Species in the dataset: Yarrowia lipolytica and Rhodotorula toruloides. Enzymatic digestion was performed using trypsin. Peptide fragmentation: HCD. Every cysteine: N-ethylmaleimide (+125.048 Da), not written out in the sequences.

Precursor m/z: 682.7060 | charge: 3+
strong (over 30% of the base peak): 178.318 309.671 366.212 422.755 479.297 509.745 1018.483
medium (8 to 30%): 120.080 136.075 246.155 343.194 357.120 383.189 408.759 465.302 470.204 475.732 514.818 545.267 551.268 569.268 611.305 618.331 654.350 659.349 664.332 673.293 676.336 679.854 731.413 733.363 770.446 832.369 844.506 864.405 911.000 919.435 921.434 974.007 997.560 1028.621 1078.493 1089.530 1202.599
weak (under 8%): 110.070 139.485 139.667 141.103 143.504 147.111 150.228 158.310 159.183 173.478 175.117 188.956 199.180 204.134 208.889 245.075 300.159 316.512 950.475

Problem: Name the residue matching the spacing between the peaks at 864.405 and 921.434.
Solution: The step is 57.029; glycine (G) has residue mass 57.021 and matches it.

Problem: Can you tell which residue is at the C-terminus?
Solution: Lysine (K).

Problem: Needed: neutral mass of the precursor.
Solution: 2045.096 Da, calculated as (m/z − 1.00728) × 3.

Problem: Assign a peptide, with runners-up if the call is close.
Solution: PQLAAHLLLAPGMSEALEGK (prob. 99%)

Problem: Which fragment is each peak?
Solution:
mz,ion
110.070,imm H
147.111,y1+
204.134,y2+
309.671,b6++
366.212,b7++
422.755,b8++
479.297,b9++
509.745,y10++
514.818,b10++
545.267,y11++
618.331,b6+
731.413,b7+
733.363,y7+
844.506,b8+
864.405,y8+
911.000,y18++
921.434,y9+
1018.483,y10+
1028.621,b10+
1089.530,y11+
1202.599,y12+

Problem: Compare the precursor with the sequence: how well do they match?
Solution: Theory gives m/z 682.7066; the error is then -0.9 ppm.

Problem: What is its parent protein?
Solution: Pyrroline-5-carboxylate reductase (AAT19DRAFT_13432, A0A2T0AEI1, Rhodotorula toruloides), residues 134 to 153; it is shared, with other genes numbering 3.